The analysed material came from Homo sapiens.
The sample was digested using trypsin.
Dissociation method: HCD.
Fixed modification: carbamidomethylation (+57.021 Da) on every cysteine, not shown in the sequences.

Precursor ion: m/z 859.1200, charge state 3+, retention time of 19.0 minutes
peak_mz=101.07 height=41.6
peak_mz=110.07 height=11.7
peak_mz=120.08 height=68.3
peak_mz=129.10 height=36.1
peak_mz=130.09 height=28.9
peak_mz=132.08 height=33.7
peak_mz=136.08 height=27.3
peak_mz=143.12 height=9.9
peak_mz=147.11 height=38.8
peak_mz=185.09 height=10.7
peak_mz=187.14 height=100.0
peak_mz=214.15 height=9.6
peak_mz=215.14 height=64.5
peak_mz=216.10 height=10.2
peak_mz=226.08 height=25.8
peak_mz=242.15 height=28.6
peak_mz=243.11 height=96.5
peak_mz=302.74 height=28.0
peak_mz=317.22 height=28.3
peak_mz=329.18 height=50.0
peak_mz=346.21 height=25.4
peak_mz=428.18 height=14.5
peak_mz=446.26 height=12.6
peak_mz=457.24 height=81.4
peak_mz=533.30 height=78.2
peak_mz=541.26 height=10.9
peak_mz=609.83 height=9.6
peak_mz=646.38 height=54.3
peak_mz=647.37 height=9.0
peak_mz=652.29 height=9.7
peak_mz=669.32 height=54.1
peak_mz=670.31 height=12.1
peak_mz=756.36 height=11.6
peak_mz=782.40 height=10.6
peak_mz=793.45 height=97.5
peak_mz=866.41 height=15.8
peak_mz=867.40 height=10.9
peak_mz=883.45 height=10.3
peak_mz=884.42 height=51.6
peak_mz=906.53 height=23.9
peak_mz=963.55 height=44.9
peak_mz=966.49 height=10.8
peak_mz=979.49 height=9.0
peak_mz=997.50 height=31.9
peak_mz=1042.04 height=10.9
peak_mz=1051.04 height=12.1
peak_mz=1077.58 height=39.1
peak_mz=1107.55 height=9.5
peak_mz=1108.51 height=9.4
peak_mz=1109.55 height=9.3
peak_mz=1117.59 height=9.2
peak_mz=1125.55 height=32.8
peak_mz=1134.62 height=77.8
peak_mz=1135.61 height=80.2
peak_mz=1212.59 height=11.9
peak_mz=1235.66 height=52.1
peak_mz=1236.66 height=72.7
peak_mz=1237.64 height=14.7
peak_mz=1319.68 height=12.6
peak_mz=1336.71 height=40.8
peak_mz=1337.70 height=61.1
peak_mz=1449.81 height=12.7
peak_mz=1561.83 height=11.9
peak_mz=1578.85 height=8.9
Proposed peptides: {"TLNQPDSQLQLTTGNGLFLSEGLK selected as M+1": "90%"}
Modifications: none | Monoisotopic mass: 2573.3337 Da | Explained intensity: 86% | Bonds covered: 20 of 23 | Protein match: Alpha-1-antitrypsin (SERPINA1, P01009) | Location: 126-149 | Organism: Homo sapiens
Explained peaks: 101.07 is Q immonium, 120.08 is F immonium, 129.10 is y(1)-H2O, 130.09 is y(1)-NH3, 147.11 is y(1), 187.14 is a(2), 214.15 is int(QL-CO), 215.14 is b(2), 216.10 is int(SQ), 242.15 is int(QL), 243.11 is int(NQ), 317.22 is y(3), 329.18 is b(3), 428.18 is int(QPDS), 446.26 is y(4), 457.24 is b(4), 533.30 is y(5), 541.26 is int(PDSQL), 609.83 is y(12)-NH3 2+, 646.38 is y(6), 652.29 is b(6)-NH3, 669.32 is b(6), 756.36 is b(7), 793.45 is y(7), 866.41 is b(8)-H2O, 867.40 is b(8)-NH3, 884.42 is b(8), 906.53 is y(8), 963.55 is y(9), 979.49 is b(9)-H2O, 997.50 is b(9), 1051.04 is y(20)-NH3 2+, 1077.58 is y(10), 1107.55 is b(10)-H2O, 1108.51 is b(10)-NH3, 1117.59 is y(11)-NH3, 1125.55 is b(10), 1134.62 is y(11), 1135.61 is y(11) 13C, 1235.66 is y(12), 1236.66 is y(12) 13C, 1319.68 is y(13)-NH3, 1336.71 is y(13), 1337.70 is y(13) 13C, 1449.81 is y(14)